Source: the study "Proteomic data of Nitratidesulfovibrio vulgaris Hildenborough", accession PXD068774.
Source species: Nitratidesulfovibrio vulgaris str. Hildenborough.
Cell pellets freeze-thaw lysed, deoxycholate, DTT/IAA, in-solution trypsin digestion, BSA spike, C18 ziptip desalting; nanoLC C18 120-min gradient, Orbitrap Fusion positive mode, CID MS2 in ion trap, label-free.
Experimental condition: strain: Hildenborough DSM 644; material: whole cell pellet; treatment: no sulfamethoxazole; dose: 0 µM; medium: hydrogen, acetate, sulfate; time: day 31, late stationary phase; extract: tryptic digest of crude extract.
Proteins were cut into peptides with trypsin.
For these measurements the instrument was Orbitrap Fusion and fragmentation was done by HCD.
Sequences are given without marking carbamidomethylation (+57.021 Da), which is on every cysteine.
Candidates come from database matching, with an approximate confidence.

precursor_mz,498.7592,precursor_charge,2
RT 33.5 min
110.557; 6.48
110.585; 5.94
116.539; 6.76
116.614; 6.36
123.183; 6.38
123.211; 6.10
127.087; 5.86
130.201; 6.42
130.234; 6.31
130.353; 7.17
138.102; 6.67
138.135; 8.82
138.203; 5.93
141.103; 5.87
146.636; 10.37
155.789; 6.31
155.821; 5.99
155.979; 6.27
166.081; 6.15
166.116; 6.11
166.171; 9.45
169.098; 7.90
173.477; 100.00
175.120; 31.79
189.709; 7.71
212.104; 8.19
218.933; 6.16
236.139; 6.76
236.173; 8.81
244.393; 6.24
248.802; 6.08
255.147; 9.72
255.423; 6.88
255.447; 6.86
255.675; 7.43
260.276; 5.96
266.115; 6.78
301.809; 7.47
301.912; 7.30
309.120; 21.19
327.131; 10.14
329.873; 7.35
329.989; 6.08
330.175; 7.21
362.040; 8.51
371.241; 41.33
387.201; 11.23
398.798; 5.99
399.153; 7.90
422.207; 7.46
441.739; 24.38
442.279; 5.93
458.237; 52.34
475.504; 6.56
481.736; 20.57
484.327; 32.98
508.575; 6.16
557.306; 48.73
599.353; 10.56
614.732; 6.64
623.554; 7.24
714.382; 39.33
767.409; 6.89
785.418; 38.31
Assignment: NPADDLPVR
Assignment confidence: firm
Chemical formula: C42H69N13O15 | Calculated mass: 995.5036 Da | Precursor mass error: +0.2 ppm | Protein: SAF domain-containing protein (DVU_2118, Q72A79) | Location: 220-228 | Taxon: Nitratidesulfovibrio vulgaris | Precursor neutral mass: 995.504 Da | Stretches of unproven order: P7-V8
Peak identities: 175.120: y1, 371.241: y3, 484.327: y4, 599.353: y5, 714.382: y6, 785.418: y7, 441.739: y8^2, 212.104: b2, 767.409: y7-H2O, 266.115: b3-NH3, 255.147: a3, 399.153: internal-PADD